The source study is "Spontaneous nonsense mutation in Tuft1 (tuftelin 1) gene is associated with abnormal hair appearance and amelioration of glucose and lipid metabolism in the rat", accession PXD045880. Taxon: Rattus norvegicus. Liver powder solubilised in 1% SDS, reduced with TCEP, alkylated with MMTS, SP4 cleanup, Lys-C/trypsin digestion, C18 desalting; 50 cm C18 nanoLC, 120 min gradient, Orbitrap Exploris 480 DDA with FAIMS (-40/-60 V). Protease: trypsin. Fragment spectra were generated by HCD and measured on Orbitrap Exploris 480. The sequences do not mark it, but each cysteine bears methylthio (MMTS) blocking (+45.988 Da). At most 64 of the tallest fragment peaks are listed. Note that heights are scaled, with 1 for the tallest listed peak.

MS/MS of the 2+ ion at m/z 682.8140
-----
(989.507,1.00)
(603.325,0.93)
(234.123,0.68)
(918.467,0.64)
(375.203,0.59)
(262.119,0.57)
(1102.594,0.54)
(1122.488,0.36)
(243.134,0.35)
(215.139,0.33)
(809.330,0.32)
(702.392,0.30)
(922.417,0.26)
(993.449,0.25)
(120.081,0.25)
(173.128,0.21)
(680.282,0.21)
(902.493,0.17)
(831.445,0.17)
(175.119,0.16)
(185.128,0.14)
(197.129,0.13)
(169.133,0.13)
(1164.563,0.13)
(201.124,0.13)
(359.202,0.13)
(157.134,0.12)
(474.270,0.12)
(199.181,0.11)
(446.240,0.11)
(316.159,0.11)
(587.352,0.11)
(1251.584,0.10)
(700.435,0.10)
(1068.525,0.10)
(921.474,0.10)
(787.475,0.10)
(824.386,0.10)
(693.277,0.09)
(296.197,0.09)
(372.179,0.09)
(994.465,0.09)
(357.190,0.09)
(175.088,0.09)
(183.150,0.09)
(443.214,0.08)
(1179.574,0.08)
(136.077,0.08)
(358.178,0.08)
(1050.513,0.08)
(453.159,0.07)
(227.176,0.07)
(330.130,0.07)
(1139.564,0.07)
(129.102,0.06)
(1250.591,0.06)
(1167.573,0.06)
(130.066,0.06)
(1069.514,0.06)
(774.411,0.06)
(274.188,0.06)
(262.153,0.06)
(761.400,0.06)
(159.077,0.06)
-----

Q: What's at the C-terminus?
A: Arginine, written R.

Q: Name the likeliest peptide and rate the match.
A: LEEALENLCER - high, 99%

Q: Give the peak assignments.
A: 1122.488 is y9; 243.134 is b2; 215.139 is a2; 809.330 is y6; 922.417 is y7; 993.449 is y8; 680.282 is y5; 175.119 is y1; 372.179 is b3; 443.214 is b4; 453.159 is y3; 330.130 is int EEA
Another precursor seems to contribute: SLDM(+15.99)DSIIAEVR/2 at m/z 682.85, with 201.124 is b2; 274.188 is y2; 474.270 is y4; 587.352 is y5; 700.435 is y6; 902.493 is y8; 1164.563 is y10